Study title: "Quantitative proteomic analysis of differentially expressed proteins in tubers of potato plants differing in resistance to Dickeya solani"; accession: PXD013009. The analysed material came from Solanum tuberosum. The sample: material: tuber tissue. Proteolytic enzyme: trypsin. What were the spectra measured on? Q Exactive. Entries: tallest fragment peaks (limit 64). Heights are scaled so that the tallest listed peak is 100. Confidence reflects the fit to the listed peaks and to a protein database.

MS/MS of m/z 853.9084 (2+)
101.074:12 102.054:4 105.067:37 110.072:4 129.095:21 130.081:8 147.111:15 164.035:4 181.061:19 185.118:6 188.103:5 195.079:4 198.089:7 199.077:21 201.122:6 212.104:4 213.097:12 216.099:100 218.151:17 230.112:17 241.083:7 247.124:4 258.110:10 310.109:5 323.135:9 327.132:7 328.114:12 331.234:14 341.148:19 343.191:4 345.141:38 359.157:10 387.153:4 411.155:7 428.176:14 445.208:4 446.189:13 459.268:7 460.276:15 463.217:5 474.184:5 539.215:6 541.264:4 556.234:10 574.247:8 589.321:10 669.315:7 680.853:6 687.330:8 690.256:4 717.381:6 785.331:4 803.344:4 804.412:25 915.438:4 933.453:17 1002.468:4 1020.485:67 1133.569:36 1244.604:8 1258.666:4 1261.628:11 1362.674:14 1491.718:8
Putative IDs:
#1 SQETQLSESQEELAK	99%
Modifications: none
Precursor mass error: +0.9 ppm
Share of listed intensity explained: 72%
Backbone bonds with an ion: 13 of 14
From protein: WIT1/2 N-terminal helical bundle domain-containing protein (KY290_032747, A0ABQ7UEK9)
Protein positions: 383-397
Taxon: Solanum tuberosum
Stretches of unproven order: S1-Q2
Peak identities: 147.111 y1 +K; 218.151 y2 +A; 331.234 y3 +L; 460.276 y4 +E; 589.321 y5 +E; 717.381 y6 +Q; 804.412 y7 +S; 933.453 y8 +E; 1020.485 y9 +S; 1133.569 y10 +L; 1261.628 y11 +Q; 1362.674 y12 +T; 1491.718 y13 +E; 216.099 b2 +SQ; 345.141 b3 +E; 446.189 b4 +T; 574.247 b5 +Q; 687.330 b6 +L; 201.122 y2-NH3; 915.438 y8-H2O; 1002.468 y9-H2O; 1244.604 y11-NH3; 198.089 b2-H2O; 327.132 b3-H2O; 328.114 b3-NH3; 428.176 b4-H2O; 556.234 b5-H2O; 669.315 b6-H2O; 188.103 a2; 212.104 internal TQ-H2O; 230.112 internal TQ; 258.110 internal QE; 341.148 internal QET-H2O; 359.157 internal QET; 387.153 internal QEE; 474.184 internal ESQE; 102.054 imm(E)